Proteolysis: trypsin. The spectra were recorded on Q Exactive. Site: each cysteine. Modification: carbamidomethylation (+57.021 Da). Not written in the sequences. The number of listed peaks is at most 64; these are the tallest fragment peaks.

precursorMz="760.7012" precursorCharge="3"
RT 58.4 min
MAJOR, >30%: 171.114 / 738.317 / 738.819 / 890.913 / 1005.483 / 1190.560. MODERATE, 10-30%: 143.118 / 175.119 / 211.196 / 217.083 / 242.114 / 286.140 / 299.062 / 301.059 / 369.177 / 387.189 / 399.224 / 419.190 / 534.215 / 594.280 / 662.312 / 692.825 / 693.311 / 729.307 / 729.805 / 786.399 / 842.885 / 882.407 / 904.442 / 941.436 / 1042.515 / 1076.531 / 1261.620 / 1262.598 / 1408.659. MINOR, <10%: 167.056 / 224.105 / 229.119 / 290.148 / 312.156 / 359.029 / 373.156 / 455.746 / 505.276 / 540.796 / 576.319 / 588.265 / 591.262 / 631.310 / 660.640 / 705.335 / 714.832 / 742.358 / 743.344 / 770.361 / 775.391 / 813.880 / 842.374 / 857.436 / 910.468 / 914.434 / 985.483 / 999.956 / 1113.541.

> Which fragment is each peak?
a2 = 143.12; b2 = 171.11; y1 = 175.12; internal DT = 217.08; internal PGS-H2O = 224.11; internal LD = 229.12; internal PGS = 242.11; internal GLD = 286.14; y2 = 290.15; internal PGSM = 373.16; internal GLDT = 387.19; b4 = 399.22; y3 = 419.19; y4 = 534.22; internal PGSMFA = 591.26; y11²⁺ = 631.31; y5 = 662.31; y13²⁺ = 770.36; y6 = 775.39; y14²⁺ = 813.88; y15²⁺ = 842.37; y16-NH3²⁺ = 882.41; y16²⁺ = 890.91; y7 = 904.44; y17²⁺ = 941.44; y8 = 1005.48; y9 = 1076.53; y10 = 1190.56; y11 = 1261.62; y12 = 1408.66

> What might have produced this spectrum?
1) IGLDTPGSMFANATEIKDEDR (0.99)

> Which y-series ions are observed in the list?
y1, y2, y3, y4, y5, y6, y7, y8, y9, y10, y11, y12, y13, y14, y15, y16 and y17.

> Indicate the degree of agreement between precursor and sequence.
Calculated m/z 760.6986 implies an error of +3.4 ppm.

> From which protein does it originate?
Carbamoyl phosphate synthase large chain (carB, Q57C24), residues 139 to 159.

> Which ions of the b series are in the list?
b2 and b4.